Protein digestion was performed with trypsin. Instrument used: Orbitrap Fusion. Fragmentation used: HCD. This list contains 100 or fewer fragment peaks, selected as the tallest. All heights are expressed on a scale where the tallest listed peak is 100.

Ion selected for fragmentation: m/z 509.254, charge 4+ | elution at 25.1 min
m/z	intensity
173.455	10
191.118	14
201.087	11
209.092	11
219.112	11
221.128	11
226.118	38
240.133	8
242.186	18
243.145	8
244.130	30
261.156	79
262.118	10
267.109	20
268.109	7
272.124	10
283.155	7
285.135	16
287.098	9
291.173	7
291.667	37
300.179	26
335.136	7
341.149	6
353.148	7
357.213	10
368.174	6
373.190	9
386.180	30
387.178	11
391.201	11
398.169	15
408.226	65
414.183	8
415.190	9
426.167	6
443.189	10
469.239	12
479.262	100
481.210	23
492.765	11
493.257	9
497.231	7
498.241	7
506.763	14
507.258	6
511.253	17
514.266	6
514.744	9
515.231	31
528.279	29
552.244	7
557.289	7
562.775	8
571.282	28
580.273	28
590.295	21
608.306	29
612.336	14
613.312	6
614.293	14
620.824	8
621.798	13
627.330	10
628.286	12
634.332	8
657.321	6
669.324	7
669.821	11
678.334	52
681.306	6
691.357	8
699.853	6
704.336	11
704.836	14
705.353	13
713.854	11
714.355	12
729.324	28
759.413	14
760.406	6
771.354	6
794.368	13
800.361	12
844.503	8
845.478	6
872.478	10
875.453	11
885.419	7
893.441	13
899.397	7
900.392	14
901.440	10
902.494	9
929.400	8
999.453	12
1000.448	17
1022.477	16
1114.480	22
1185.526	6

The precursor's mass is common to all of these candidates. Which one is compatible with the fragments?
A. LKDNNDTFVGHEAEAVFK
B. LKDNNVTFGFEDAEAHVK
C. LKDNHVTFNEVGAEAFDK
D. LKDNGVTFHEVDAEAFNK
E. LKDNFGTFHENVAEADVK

Answer D: LKDNGVTFHEVDAEAFNK. Matched b and y ions per candidate: 2 for A, 3 for B, 4 for C, 20 for D and 2 for E.

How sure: near certain, 99%
Assigned peaks: 191.118 -> internal-AF-CO, 201.087 -> internal-AE, 219.112 -> internal-AF, 240.133 -> y4++, 242.186 -> b2, 243.145 -> y2-H2O, 244.130 -> y2-NH3, 261.156 -> y2, 262.118 -> internal-FN, 267.109 -> internal-HE, 272.124 -> internal-AEA, 285.135 -> internal-FH, 287.098 -> internal-DNG, 357.213 -> b3, 368.174 -> internal-TFH-H2O, 386.180 -> internal-TFH, 387.178 -> y10+++, 391.201 -> y3-NH3, 408.226 -> y3, 479.262 -> y4, 506.763 -> b9++, 511.253 -> b5-NH3, 528.279 -> b5, 562.775 -> b10-NH3++, 571.282 -> b10++, 580.273 -> y10++, 590.295 -> y5-H2O, 608.306 -> y5, 620.824 -> b11++, 669.324 -> b12-H2O++, 669.821 -> b12-NH3++, 678.334 -> b12++, 704.336 -> y12++, 704.836 -> b13-H2O++, 713.854 -> b13++, 714.355 -> b13++ iso1, 794.368 -> y7, 875.453 -> b8, 893.441 -> y8, 1022.477 -> y9